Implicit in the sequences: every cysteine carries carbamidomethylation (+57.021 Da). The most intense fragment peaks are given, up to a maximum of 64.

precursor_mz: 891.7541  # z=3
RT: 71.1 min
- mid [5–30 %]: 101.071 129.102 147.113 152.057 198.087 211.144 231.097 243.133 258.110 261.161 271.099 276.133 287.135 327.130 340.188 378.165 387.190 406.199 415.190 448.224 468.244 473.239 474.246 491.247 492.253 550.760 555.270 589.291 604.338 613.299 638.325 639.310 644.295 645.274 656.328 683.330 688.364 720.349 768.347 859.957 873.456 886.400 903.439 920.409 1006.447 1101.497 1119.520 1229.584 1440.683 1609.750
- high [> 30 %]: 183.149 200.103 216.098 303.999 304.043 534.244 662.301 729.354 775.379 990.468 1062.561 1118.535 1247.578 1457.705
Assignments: Q immonium = 101.071; y1-H2O = 129.102; y1 = 147.113; internal PL-CO = 183.149; internal NT-H2O = 198.087; b2 = 200.103; internal PL = 211.144; internal NT = 216.098; internal LE = 243.133; internal EQ = 258.110; internal PLE = 340.188; y3-H2O = 387.190; b4 = 415.190; internal PLEQ = 468.244; y4 = 534.244; y9-H2O²⁺ = 550.760; b6-H2O = 638.325; b6-NH3 = 639.310; y5-H2O = 644.295; y5-NH3 = 645.274; b6 = 656.328; y5 = 662.301; internal PLEQSQ = 683.330; y12-H2O²⁺ = 720.349; y12²⁺ = 729.354; b7-NH3 = 768.347; y6 = 775.379; y7-NH3 = 886.400; y7 = 903.439; y8 = 990.468; y9-NH3 = 1101.497; y9 = 1118.535; y10-H2O = 1229.584; y10 = 1247.578; y12-NH3 = 1440.683; y12 = 1457.705
Interpretation: AQNTQLEESQSPLEQSQIQEEEK
Conf.: near certain
Precursor mass error: -0.3 ppm
Explained intensity: 60%
Cleavages seen: 12 of 22
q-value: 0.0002
Protein match: Flagellar hook-length control protein-like C-terminal domain-containing protein (HCBAA847_1767, A0AAI8MK38)
Location: 203-225
Neutral mass: 2672.240 Da

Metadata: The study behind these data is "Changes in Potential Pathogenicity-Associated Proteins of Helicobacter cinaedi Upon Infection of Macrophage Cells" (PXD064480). This one is from Helicobacter cinaedi CCUG 18818 = ATCC BAA-847. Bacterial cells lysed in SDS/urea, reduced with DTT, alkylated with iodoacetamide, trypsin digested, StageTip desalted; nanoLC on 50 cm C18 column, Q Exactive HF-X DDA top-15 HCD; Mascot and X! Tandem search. Sample conditions: strain: ATCC BAA-847. Proteins were subjected to digestion with trypsin.